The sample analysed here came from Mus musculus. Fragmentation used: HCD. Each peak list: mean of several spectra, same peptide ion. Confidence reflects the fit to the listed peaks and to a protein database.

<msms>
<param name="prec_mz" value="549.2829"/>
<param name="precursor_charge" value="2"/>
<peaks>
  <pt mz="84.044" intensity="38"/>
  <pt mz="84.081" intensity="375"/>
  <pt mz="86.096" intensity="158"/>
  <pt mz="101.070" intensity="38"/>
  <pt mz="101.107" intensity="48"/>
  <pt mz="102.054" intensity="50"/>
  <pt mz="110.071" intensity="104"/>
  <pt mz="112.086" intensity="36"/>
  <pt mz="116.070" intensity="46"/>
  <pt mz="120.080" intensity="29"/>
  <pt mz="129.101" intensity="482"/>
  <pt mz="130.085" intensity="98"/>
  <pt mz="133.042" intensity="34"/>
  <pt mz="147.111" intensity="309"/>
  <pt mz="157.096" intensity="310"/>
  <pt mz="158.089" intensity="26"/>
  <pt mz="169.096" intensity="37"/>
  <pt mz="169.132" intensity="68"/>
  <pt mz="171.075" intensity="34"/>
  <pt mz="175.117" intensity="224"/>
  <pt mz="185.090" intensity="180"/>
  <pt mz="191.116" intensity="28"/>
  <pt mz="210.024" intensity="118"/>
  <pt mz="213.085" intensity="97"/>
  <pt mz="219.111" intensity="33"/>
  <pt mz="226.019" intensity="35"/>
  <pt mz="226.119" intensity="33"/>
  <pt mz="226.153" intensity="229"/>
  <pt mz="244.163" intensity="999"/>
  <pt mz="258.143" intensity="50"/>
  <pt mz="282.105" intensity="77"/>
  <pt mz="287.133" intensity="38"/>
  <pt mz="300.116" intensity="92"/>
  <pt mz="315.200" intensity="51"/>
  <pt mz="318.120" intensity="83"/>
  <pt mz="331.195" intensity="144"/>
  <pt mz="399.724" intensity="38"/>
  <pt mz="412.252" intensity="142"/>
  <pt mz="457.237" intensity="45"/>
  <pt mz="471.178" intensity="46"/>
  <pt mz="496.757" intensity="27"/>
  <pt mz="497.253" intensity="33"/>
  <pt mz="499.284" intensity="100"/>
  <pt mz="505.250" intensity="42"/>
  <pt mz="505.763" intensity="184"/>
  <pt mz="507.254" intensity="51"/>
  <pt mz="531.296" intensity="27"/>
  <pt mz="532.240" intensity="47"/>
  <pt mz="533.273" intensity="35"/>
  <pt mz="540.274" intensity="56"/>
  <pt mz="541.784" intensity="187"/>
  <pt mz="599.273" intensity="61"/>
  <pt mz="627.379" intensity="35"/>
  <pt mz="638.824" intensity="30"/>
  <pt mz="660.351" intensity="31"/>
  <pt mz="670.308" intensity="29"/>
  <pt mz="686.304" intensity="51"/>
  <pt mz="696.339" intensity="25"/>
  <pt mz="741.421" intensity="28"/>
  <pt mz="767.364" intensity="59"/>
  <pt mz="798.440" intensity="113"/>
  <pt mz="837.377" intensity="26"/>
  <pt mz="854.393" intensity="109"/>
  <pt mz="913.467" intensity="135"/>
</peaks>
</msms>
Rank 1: SPDGNKSPAPK
Estimated confidence: 0.99
Close rivals: nothing close
Chemical formula: C46H76N14O17
Share of listed intensity explained: 69%
Bonds covered: 10 of 10
Residues whose order the peaks leave open: none
Explained peaks: 84.081 = immonium K-NH3, 101.107 = immonium K, 129.101 = y1-H2O, 130.085 = y1-NH3, 147.111 = y1, 157.096 = a2, 169.096 = internal-PA, 185.090 = b2, 213.085 = internal-PD, 226.153 = y2-H2O, 244.163 = y2, 282.105 = b3-H2O, 300.116 = b3, 315.200 = y3, 399.724 = y8++, 412.252 = y4, 457.237 = y9++, 471.178 = b5, 496.757 = y10-H2O++, 497.253 = y10-NH3++, 499.284 = y5, 505.763 = y10++, 540.274 = precursor-H2O++, 599.273 = b6, 627.379 = y6, 686.304 = b7, 741.421 = y7, 798.440 = y8, 854.393 = b9, 913.467 = y9